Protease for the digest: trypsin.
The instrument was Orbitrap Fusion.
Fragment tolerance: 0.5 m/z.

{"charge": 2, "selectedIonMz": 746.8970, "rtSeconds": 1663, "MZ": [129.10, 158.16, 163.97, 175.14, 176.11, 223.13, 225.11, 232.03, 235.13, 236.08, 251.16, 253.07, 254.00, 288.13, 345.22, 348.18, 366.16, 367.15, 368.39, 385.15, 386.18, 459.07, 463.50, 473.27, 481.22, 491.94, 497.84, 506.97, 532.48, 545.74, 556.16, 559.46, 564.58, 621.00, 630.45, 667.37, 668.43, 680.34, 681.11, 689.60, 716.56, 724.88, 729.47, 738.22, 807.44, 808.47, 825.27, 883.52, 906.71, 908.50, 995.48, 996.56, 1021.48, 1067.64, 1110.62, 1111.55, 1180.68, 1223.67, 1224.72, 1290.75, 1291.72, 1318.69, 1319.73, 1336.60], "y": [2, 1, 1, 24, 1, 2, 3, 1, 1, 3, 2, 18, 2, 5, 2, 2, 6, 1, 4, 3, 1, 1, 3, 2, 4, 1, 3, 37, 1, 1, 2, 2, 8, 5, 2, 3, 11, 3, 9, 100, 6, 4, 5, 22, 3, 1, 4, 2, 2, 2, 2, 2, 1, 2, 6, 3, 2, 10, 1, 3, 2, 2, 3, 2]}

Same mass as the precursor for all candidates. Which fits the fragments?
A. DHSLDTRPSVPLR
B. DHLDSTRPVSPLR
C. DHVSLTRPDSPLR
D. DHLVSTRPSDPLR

Answer: B

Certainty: near certain, 99%
Assigned peaks:
689.60  y12^2
506.97  y9^2
175.14  y1
738.22  precursor-H2O^2
253.07  b2
668.43  y6
1223.67  y11-NH3
564.58  y10^2
1110.62  y10-NH3
366.16  b3
621.00  y11^2
288.13  y2
481.22  b4
825.27  b7
680.34  y12-H2O^2
497.84  y9-H2O^2
1290.75  a12
463.50  y8^2
1111.55  y10-NH3+i
385.15  y3
236.08  b2-NH3
225.11  a2
1318.69  b12
1021.48  b9
1224.72  y11-NH3+i